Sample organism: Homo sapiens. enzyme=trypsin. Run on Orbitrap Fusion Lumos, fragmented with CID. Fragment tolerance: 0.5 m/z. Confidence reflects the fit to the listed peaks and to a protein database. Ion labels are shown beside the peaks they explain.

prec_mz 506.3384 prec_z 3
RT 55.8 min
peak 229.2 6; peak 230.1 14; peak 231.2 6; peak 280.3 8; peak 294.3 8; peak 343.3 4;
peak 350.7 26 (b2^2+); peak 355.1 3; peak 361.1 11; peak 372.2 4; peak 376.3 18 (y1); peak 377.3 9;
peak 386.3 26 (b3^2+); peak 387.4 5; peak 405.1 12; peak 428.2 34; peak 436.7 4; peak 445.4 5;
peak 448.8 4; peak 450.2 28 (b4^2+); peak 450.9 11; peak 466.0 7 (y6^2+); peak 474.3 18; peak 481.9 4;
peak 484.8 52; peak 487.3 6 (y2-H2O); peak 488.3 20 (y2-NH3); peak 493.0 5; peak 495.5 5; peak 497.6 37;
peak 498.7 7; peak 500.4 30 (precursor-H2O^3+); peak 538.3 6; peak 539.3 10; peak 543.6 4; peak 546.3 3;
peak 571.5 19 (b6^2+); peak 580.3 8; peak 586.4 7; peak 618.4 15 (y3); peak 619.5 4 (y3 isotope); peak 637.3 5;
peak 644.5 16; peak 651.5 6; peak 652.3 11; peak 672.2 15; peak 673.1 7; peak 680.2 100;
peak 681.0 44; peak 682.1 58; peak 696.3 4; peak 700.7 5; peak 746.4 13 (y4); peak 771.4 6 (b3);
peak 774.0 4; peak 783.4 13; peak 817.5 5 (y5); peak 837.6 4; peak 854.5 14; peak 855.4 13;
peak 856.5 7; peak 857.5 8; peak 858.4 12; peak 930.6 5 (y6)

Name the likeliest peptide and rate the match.
(tmt)-K(tmt)LAQLEK(tmt) (confidence 0.90)

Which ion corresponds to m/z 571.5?
m/z 571.5 represents b6^2+, namely the first 6 residues (KLAQLE), charge 2+.